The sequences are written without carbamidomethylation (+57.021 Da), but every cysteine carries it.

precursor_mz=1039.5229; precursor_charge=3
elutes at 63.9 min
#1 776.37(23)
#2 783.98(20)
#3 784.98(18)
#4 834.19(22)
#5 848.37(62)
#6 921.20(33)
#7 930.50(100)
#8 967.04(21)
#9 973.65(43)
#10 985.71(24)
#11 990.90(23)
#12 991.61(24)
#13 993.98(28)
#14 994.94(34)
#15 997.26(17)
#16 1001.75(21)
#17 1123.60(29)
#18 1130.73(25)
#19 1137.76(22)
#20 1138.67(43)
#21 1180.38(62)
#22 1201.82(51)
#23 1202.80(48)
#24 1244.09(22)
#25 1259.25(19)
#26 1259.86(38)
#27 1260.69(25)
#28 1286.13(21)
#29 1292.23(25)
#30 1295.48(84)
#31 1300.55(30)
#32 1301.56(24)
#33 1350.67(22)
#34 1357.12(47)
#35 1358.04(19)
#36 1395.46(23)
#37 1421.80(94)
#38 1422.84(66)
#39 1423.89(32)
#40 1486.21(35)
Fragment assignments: no ion series assigned
ID: no confident match
Measured neutral mass: 3115.547 Da

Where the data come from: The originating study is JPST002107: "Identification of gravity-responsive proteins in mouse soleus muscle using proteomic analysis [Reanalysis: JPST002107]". The sample is from Mus musculus. The protein sample was treated with trypsin for digestion. Instrument | LTQ Orbitrap Elite. Fragment masses are of low resolution, good to about 0.5 m/z.